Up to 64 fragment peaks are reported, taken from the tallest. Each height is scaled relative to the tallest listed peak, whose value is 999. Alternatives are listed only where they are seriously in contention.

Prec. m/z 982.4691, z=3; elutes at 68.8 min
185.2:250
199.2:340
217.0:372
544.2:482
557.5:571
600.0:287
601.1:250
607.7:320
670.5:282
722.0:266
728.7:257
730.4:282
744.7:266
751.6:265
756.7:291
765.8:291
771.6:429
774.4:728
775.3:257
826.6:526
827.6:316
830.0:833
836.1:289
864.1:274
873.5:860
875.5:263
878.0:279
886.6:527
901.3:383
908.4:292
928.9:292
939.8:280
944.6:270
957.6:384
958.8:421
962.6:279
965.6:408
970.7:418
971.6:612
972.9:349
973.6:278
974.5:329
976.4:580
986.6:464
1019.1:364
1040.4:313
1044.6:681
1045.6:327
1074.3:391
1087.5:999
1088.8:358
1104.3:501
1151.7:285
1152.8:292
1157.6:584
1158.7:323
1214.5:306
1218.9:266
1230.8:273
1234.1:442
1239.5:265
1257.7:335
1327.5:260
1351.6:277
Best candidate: MLSSC(cam)C(cam)KMTDIMTEGITIVEDINKR
Est. probability: 99%
Modifications: carbamidomethylation on C5 and carbamidomethylation on C6 | Calculated mass: 2944.3836 Da | Precursor error: +0.6 ppm | Order not fixed by the main ion series: M1-L2, S3-C6, T9-D10, T13-E14, G15-I16, E20-R25
Peaks accounted for:
774.4 → y6
873.5 → y7
986.6 → y8
1087.5 → y9
1257.7 → y11
744.7 → y13++
974.5 → y17++
1040.4 → y18++
1104.3 → y19++
1351.6 → y23++
901.3 → y23+++
1214.5 → b10
607.7 → b10++
1327.5 → b11
836.1 → b14-H2O++
217.0 → a2
976.4 → precursor-H2O+++
775.3 → y6 M+1

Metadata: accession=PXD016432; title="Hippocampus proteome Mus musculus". The sample comes from Mus musculus. Proteins were proteolysed with trypsin. Acquisition details: instrument Orbitrap Fusion ETD, fragmentation HCD. MS2 resolution: low (0.5 m/z tolerance).